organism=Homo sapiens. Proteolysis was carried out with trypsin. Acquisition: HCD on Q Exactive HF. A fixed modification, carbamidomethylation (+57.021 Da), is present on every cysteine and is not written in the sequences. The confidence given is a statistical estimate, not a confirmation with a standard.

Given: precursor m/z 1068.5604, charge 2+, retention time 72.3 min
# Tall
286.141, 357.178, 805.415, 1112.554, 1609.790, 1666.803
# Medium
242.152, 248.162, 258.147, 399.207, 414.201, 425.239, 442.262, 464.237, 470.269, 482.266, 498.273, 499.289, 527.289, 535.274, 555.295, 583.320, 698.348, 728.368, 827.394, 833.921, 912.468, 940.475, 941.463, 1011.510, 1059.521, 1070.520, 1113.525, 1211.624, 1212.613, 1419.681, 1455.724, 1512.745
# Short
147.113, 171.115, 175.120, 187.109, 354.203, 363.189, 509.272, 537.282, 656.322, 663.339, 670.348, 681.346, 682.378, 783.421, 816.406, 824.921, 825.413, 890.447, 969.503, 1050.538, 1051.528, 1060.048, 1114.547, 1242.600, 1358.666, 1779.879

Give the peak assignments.
147.113 y(1); 171.115 int. GL; 242.152 int. GLA; 248.162 y(2); 258.147 a(3); 286.141 b(3); 357.178 b(4); 363.189 y(3); 399.207 int. PGPF; 464.237 y(4); 470.269 b(5); 498.273 int. PGPFV; 499.289 a(6); 509.272 b(6)-H2O; 527.289 b(6); 535.274 y(5); 663.339 b(8)-H2O; 681.346 b(8); 698.348 y(6); 728.368 y(13)(2+); 805.415 y(15)(2+); 824.921 y(16)-H2O(2+); 825.413 y(16)-NH3(2+); 827.394 y(7); 833.921 y(16)(2+); 890.447 y(17)(2+); 940.475 y(8); 1011.510 y(9); 1059.521 precursor-H2O(2+); 1060.048 precursor-NH3(2+); 1112.554 y(10); 1211.624 y(11); 1358.666 y(12); 1455.724 y(13); 1512.745 y(14); 1609.790 y(15); 1666.803 y(16)

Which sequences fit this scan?
DGLALGPGPFVTALEYATDTK [99%]

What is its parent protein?
Haloacid dehalogenase-like hydrolase domain-containing protein 2 (HDHD2, Q9H0R4), residues 153 to 173.